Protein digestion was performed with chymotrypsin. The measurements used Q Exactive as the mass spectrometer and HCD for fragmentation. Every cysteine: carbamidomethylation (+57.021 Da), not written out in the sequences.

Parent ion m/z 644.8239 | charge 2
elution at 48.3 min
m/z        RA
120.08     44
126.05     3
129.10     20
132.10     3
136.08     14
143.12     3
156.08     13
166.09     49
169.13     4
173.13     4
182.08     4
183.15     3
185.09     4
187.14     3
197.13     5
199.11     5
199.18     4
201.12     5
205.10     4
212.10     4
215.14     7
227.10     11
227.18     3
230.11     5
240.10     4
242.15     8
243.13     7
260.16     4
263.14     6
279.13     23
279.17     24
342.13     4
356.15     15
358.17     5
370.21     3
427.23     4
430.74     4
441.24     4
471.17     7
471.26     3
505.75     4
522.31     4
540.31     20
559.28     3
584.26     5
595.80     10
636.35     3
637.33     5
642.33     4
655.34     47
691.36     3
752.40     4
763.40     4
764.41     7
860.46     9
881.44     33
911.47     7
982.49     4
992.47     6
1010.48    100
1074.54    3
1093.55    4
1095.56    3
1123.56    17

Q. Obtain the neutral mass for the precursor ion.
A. With 1.00728 as the proton mass, (m/z − 1.00728) × 2 = 1287.633 Da.

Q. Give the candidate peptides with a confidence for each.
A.
* KGGPTVDPEELF, confident, 99%

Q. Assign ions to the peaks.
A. y1 (166.09) | y2 (279.17) | b6 (540.31) | b7 (655.34) | b8 (752.40) | b9 (881.44) | b10 (1010.48) | b10 2+ (505.75) | b11 (1123.56) | b6-H2O (522.31) | b7-H2O (637.33) | b10-H2O (992.47) | a10 (982.49) | a11 (1095.56) | int TV-CO (173.13) | int PT (199.11) | int TV (201.12) | int GGP (212.10) | int PE (227.10) | int DPE (342.13) | int PEE (356.15) | int DPEE (471.17) | F immonium (120.08)